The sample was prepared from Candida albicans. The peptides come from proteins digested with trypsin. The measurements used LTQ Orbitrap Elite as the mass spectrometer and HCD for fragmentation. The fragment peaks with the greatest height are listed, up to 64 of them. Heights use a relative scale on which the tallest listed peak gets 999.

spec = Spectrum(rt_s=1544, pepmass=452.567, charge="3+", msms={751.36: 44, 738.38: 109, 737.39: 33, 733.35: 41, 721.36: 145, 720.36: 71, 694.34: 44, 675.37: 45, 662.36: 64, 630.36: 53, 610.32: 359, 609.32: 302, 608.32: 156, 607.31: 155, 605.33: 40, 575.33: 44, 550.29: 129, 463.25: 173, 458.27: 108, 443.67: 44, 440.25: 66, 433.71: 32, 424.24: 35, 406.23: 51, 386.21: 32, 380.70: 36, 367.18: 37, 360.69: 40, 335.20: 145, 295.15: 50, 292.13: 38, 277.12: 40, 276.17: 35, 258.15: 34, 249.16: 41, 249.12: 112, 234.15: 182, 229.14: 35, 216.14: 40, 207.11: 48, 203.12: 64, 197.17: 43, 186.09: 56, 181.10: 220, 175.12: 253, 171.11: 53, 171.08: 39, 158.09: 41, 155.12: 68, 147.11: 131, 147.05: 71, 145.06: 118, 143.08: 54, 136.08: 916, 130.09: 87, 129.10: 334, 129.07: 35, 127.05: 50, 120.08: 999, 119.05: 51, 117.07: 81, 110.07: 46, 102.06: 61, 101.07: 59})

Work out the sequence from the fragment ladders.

Precursor m/z = 452.567, charge = 3+, neutral mass = 1354.679 Da.

Stepping through the y ions from the C-terminus, beginning from water plus a proton (19.018):
y1 147.11: +128.09 = K
y2 234.15: +87.04 = S
y3 335.20: +101.05 = T
y4 406.23: +71.03 = A
y5 463.25: +57.02 = G
y6 550.29: +87.04 = S
y7 607.31: +57.02 = G
y8 694.34: +87.03 = S
y9 751.36: +57.02 = G
Remainder from the last y ion to MH+: 604.33 = an unassigned stretch

b ladder, starting at 1.007 for a proton, read from the N-terminus:
b? 458.27: +457.26 = an unassigned stretch
b? 605.33: +147.06 = F
b? 662.36: +57.03 = G

That gives {457.26}FGSGSGATSK; these steps do not settle the rest.

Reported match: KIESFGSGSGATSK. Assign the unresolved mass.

457.26 Da is KIES, whose residues add up to 457.254.
Peptide mass: 1354.673 Da (calculated).

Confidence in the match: 0.99
Identified fragments: 102.06 is immonium E, 120.08 is immonium F, 129.10 is y1-H2O, 130.09 is y1-NH3, 147.11 is y1, 216.14 is y2-H2O, 234.15 is y2, 292.13 is internal-SFG, 295.15 is y7-H2O(2+), 335.20 is y3, 367.18 is y9-H2O(2+), 406.23 is y4, 440.25 is b4-H2O, 458.27 is b4, 463.25 is y5, 550.29 is y6, 605.33 is b5, 607.31 is y7, 662.36 is b6, 694.34 is y8, 733.35 is y9-H2O, 751.36 is y9